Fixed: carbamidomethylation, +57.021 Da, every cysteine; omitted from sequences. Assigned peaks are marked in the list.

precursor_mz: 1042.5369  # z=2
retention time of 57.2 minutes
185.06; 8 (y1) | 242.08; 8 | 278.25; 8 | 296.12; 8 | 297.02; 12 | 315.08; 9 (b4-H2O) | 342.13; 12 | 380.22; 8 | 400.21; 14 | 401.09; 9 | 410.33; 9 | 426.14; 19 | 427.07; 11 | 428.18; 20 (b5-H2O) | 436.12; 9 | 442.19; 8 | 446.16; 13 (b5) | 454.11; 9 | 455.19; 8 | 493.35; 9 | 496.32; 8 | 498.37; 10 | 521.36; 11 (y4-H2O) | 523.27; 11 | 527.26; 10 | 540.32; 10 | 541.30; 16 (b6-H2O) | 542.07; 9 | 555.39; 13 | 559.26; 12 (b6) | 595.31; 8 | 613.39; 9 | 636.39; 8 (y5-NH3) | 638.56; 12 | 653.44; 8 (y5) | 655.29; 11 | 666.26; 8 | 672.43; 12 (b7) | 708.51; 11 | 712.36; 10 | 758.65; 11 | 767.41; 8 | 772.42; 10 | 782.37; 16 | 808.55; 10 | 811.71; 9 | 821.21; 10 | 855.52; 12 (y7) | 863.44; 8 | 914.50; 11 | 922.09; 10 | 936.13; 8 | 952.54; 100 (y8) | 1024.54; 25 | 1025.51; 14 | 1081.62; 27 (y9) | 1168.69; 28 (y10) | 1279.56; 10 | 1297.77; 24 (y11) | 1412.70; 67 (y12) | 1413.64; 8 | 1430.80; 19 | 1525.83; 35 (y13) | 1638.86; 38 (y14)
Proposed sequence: ASSSILIDESEPTTNIQIR[Label:13C(6)15N(4)], probability 98%
Modified residues: a heavy SILAC label on R19
Share of listed intensity explained: 48%
Cleavages seen: 10 of 18
Taxon: Homo sapiens
Order not shown by the fragments: A1-I5, N15-I18

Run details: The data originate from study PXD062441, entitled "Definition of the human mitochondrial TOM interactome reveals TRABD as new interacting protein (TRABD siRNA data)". Organism(s): Homo sapiens. Sample details: strain: HEK293 Flp-In T-REx; material: whole cell lysate; medium: SILAC DMEM high glucose with 10% dialyzed FBS; time: 72 h after siRNA transfection; silac mix: TRABD siRNA versus non-targeting siRNA. Protease for the digest: trypsin. Acquisition: HCD on Orbitrap Ascend. The fragment scans are low resolution (about ±0.5 m/z).